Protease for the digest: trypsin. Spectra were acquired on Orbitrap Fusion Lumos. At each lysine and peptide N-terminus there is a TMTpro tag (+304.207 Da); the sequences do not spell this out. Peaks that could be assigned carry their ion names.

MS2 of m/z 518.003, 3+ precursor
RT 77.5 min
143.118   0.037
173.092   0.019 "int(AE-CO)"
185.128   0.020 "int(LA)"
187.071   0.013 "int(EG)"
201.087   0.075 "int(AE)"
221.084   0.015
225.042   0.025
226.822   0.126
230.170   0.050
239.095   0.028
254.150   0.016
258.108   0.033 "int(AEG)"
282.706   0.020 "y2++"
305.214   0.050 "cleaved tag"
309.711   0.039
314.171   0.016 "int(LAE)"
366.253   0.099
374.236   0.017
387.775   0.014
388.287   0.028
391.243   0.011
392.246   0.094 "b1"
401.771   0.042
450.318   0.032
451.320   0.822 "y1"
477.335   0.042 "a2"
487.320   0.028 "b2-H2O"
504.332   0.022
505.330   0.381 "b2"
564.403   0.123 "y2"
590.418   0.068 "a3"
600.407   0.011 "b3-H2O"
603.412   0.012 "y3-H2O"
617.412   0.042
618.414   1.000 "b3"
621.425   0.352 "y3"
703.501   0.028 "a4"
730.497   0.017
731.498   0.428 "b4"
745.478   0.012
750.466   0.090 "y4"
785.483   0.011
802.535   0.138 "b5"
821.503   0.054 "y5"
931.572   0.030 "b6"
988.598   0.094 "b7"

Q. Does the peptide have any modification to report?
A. Nope.

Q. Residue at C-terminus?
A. That is lysine (K).

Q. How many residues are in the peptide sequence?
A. The peptide has 9 residues.

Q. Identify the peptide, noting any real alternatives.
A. SILLAEGIK (confidence 0.99)

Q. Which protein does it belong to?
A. VWFA domain-containing protein (Bd2368, Q6MKM0), residues 312 to 320.

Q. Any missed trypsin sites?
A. No missed sites.

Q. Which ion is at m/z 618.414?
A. For m/z 618.414, the assignment is b3: the first 3 residues (SIL), charge 1+.

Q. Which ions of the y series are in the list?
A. y1, y2, y3, y4 and y5.